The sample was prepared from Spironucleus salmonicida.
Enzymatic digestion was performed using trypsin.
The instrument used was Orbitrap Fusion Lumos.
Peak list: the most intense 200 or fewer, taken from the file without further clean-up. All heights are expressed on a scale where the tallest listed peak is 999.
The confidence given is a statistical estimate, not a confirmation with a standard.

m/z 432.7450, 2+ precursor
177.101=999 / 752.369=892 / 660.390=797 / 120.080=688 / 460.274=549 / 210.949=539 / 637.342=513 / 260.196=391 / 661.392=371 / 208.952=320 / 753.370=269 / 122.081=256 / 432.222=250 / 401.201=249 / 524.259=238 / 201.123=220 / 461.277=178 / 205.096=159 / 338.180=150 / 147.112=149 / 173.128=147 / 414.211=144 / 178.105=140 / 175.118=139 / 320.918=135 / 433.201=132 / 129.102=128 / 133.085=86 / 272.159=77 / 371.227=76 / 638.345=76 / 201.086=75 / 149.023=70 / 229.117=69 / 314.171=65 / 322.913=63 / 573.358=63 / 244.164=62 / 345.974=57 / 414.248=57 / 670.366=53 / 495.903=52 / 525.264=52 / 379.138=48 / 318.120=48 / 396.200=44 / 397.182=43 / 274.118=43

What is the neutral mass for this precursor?
863.475 Da, obtained as 2 × (m/z − 1.00728).

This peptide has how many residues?
Length: 8 residues.

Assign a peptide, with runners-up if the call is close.
1. GFSIAELK [almost certain, 99%]

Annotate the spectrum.
177.101 is a2 | 660.390 is y6 | 120.080 is immonium F | 460.274 is y4 | 260.196 is y2 | 661.392 is y6+i | 401.201 is internal SIAE | 201.123 is internal SI | 461.277 is y4+i | 205.096 is b2 | 147.112 is y1 | 173.128 is internal SI-CO | 178.105 is a2+i | 129.102 is y1-H2O | 272.159 is internal SIA | 371.227 is y3-H2O | 201.086 is internal AE | 314.171 is internal IAE | 573.358 is y5 | 274.118 is b3-H2O